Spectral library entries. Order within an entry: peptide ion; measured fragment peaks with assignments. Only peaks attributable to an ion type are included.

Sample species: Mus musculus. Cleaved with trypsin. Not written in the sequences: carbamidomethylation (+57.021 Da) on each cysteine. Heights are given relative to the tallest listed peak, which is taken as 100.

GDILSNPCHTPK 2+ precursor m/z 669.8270
482.2708  8 (y4)
642.3080  9 (y5)
660.8307  4 (precursor-H2O^2)
721.3510  18 (y6-H2O)
739.3539  100 (y6)
836.3673  3 (y7-NH3)
853.3995  29 (y7)
922.4141  4 (y8-H2O)
940.4294  65 (y8)
1053.5216  4 (y9)
1095.4728  4 (b10)
Probability: 0.99

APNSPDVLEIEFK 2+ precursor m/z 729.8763
294.1816  3 (y2)
299.1349  1 (internal PNS)
342.1982  2 (internal VLE)
370.1669  8 (b4)
423.2213  1 (y3)
467.2203  1 (b5)
536.2971  2 (y9-H2O^2)
579.8030  2 (y10-H2O^2)
582.2501  1 (b6)
665.3457  6 (y5)
685.3564  3 (y12-H2O^2)
877.4999  2 (y7)
905.4249  1 (b9-H2O)
923.4398  5 (b9)
992.5200  3 (y8)
1089.5790  46 (y9)
1158.5923  1 (y10-H2O)
1290.6476  6 (y11)
1312.6533  2 (b12)
1387.7078  28 (y12)
1458.7427  100 (precursor)
Probability: 0.99

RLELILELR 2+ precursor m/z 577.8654
369.7417  11 (b6^2)
399.2272  9 (b3)
495.2849  15 (b4-NH3)
512.3098  19 (b4)
530.3292  14 (y4)
569.3540  93 (precursor-NH3^2)
597.4031  21 (a5)
607.3861  8 (b5-H2O)
608.3660  14 (b5-NH3)
625.3982  63 (b5)
643.4140  30 (y5)
721.4478  6 (b6-NH3)
738.4783  28 (b6)
756.4957  27 (y6)
839.5264  28 (a7)
850.4973  7 (b7-NH3)
867.5272  100 (b7)
885.5396  29 (y7)
952.6160  11 (a8)
980.6203  9 (b8)
981.6097  5 (y8-NH3)
998.6123  25 (y8)
999.6223  31 (y8 M+1)
Probability: 0.99

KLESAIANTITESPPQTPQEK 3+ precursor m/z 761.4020
462.7393  100 (y8^2)
521.2983  23 (b10^2)
529.2919  25 (b5)
571.8245  25 (b11^2)
602.3104  23 (y5)
627.3413  16 (b12-H2O^2)
642.3776  35 (b6)
679.8574  30 (b13^2)
713.4137  24 (b7)
719.3563  15 (y13-H2O^2)
728.3820  9 (b14^2)
827.4301  72 (y7)
906.4652  16 (y8-H2O)
907.4500  14 (y8-NH3)
910.4927  17 (b9-H2O)
924.4723  48 (y8)
1011.4918  15 (y9)
1041.5863  34 (b10)
1241.6029  15 (y11)
1340.6796  10 (b13-H2O)
1358.7114  11 (b13)
Probability: 0.99